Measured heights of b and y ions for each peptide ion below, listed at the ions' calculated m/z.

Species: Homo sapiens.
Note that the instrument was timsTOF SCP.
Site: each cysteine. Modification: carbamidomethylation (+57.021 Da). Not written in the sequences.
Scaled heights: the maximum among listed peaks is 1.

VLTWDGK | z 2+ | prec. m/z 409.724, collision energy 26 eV
#1 204.134|0.582 y2
#2 319.161|0.742 y3
#3 505.241|0.767 y4
#4 606.288|1.000 y5
#5 719.372|0.492 y6

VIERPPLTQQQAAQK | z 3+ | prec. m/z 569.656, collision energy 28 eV
#1 273.156|0.803 y5^2+
#2 298.182|0.484 b5^2+
#3 342.202|0.271 b3
#4 346.208|0.378 y3
#5 346.708|0.468 b6^2+
#6 403.250|0.638 b7^2+
#7 417.246|0.410 y4
#8 453.774|0.564 b8^2+
#9 498.303|0.319 b4
#10 517.803|0.372 b9^2+
#11 545.304|0.431 y5
#12 595.356|0.500 b5
#13 605.333|1.000 y11^2+
#14 673.363|0.287 y6
#15 681.380|0.835 b12^2+
#16 683.383|0.681 y12^2+
#17 747.905|0.995 y13^2+
#18 780.928|0.734 b14^2+
#19 801.421|0.713 y7
#20 804.447|0.697 y14^2+
#21 805.493|0.122 b7
#22 902.469|0.542 y8
#23 906.541|0.314 b8
#24 1034.599|0.186 b9

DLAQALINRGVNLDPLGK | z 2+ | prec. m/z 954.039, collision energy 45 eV
#1 414.271|0.705 y4
#2 529.298|0.659 y5
#3 612.335|1.000 b6
#4 725.419|0.250 b7
#5 1295.743|0.102 y12

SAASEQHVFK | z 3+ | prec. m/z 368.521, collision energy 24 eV
#1 294.181|0.562 y2
#2 356.156|0.368 b7^2+
#3 393.250|1.000 y3
#4 394.208|0.847 y6^2+
#5 437.725|0.889 y7^2+
#6 473.243|0.674 y8^2+
#7 530.309|0.556 y4
#8 658.367|0.153 y5
#9 711.306|0.549 b7
#10 787.410|0.438 y6
#11 874.442|0.354 y7

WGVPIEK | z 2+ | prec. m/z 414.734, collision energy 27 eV
#1 244.108|0.398 b2
#2 276.155|0.807 y2
#3 389.239|0.210 y3
#4 486.292|1.000 y4
#5 585.361|0.564 y5
#6 642.382|0.753 y6

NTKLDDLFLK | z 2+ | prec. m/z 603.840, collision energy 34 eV
#1 216.098|0.273 b2
#2 260.197|0.587 y2
#3 344.193|0.221 b3
#4 407.265|0.513 y3
#5 457.277|0.252 b4
#6 520.349|0.211 y4
#7 572.304|0.254 b5
#8 635.376|0.437 y5
#9 687.331|0.245 b6
#10 750.403|0.398 y6
#11 800.415|0.468 b7
#12 863.487|1.000 y7
#13 947.483|0.518 b8
#14 991.582|0.194 y8
#15 1060.567|0.139 b9
#16 1092.630|0.182 y9

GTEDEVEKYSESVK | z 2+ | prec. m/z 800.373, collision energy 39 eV
#1 403.146|1.000 b4
#2 532.189|0.673 b5
#3 549.288|0.625 y5
#4 631.257|0.268 b6
#5 712.351|0.482 y6
#6 760.300|0.303 b7
#7 840.446|0.506 y7
#8 888.395|0.339 b8
#9 969.489|0.476 y8
#10 1051.458|0.827 b9
#11 1068.557|0.208 y9
#12 1197.600|0.220 y10
#13 1267.532|0.119 b11
#14 1312.627|0.440 y11

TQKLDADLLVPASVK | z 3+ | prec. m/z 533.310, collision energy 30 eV
#1 333.213|0.221 y3
#2 404.250|0.238 y4
#3 501.303|1.000 y5
#4 586.320|0.353 b5
#5 600.372|0.426 y6
#6 657.357|0.268 b6
#7 713.456|0.668 y7
#8 772.384|0.272 b7
#9 885.468|0.038 b8
#10 998.552|0.145 b9

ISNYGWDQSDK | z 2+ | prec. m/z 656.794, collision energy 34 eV
#1 262.140|0.288 y2
#2 315.166|0.191 b3
#3 349.172|0.288 y3
#4 477.230|0.530 y4
#5 478.230|0.196 b4
#6 535.251|0.199 b5
#7 592.257|0.325 y5
#8 721.330|0.210 b6
#9 778.337|0.237 y6
#10 835.358|1.000 y7
#11 836.357|0.425 b7
#12 998.421|0.210 y8
#13 1112.464|0.253 y9
#14 1166.475|0.175 b10
#15 1199.496|0.054 y10

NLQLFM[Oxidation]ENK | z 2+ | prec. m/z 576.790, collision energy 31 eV
#1 228.134|0.455 b2
#2 261.156|0.532 y2
#3 356.193|0.506 b3
#4 469.277|0.435 b4
#5 537.234|0.526 y4
#6 616.345|0.461 b5
#7 684.302|0.461 y5
#8 797.386|1.000 y6
#9 892.423|0.442 b7
#10 925.445|0.416 y7

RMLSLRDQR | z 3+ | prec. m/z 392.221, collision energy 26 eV
#1 288.149|0.347 b2
#2 303.178|1.000 y2
#3 379.229|0.296 b6^2+
#4 387.714|0.412 y6^2+
#5 401.233|0.199 b3
#6 418.204|0.232 y3
#7 436.742|0.771 b7^2+
#8 444.257|0.392 y7^2+
#9 488.265|0.797 b4
#10 509.777|0.347 y8^2+
#11 574.306|0.103 y4
#12 601.349|0.248 b5
#13 1018.546|0.113 y8

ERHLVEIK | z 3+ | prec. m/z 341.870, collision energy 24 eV
#1 260.197|0.294 y2
#2 268.651|0.719 b4^2+
#3 286.151|1.000 b2
#4 318.185|0.670 b5^2+
#5 382.706|0.570 b6^2+
#6 389.239|0.204 y3
#7 423.210|0.583 b3
#8 488.308|0.398 y4
#9 536.294|0.385 b4
#10 601.392|0.281 y5
#11 635.362|0.353 b5
#12 764.405|0.434 b6

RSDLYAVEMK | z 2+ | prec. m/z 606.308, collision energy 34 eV
#1 278.153|0.398 y2
#2 407.196|0.690 y3
#3 472.251|0.462 b4
#4 577.301|0.591 y5
#5 635.315|0.175 b5
#6 706.352|1.000 b6
#7 805.420|0.386 b7
#8 934.463|0.117 b8
#9 1065.503|0.199 b9

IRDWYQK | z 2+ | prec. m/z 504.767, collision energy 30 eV
#1 275.171|0.712 y2
#2 385.219|0.569 b3
#3 438.235|0.444 y3
#4 571.299|0.869 b4
#5 624.314|0.641 y4
#6 734.362|0.954 b5
#7 739.341|0.366 y5
#8 862.421|1.000 b6